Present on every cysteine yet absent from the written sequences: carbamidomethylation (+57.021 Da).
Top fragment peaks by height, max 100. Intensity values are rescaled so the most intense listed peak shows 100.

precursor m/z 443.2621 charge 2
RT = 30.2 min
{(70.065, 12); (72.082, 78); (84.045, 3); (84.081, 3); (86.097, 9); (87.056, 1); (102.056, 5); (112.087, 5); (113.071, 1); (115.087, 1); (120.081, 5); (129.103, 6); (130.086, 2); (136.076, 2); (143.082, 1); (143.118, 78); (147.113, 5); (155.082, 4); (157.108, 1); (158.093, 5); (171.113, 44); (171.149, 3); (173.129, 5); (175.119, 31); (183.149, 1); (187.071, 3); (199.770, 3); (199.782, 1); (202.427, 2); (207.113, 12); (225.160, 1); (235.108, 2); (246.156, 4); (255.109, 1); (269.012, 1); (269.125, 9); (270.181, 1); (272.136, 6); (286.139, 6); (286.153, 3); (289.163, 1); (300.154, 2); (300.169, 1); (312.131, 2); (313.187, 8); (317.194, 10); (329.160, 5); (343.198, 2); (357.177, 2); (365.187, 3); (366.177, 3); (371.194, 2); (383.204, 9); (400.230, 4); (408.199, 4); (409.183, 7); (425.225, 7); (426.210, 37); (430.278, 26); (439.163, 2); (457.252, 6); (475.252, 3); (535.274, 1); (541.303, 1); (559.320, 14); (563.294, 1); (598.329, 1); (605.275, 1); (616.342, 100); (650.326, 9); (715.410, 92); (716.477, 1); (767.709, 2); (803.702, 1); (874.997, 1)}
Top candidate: AVVGEIAAR [0.99]
Modifications: none | Chemical formula: C38H68N12O12 | Calculated mass: 884.5080 Da | Precursor error: +1.9 ppm | Bond coverage: 7 of 8 | Observed mass: 884.510 Da
Interpreted peaks:
175.119 → y1
246.156 → y2
317.194 → y3
430.278 → y4
559.320 → y5
616.342 → y6
715.410 → y7
171.113 → b2
270.181 → b3
157.108 → y1-H2O
158.093 → y1-NH3
300.169 → y3-NH3
598.329 → y6-H2O
143.118 → a2
115.087 → internal AA-CO
143.082 → internal AA
187.071 → internal GE
286.139 → internal VGE
300.154 → internal GEI
371.194 → internal GEIA
72.082 → imm(V)
84.045 → imm(E-H2O)
86.097 → imm(L/I)
102.056 → imm(E)
112.087 → imm(R-NH3)

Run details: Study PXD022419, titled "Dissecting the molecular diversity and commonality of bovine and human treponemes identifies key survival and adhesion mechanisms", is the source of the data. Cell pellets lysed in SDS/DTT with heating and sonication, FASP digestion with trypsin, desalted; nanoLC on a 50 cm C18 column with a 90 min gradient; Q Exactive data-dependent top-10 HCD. The sample: organism: Treponema phagedenis; material: cell pellet. The peptides come from proteins digested with trypsin. Instrument used: Q Exactive.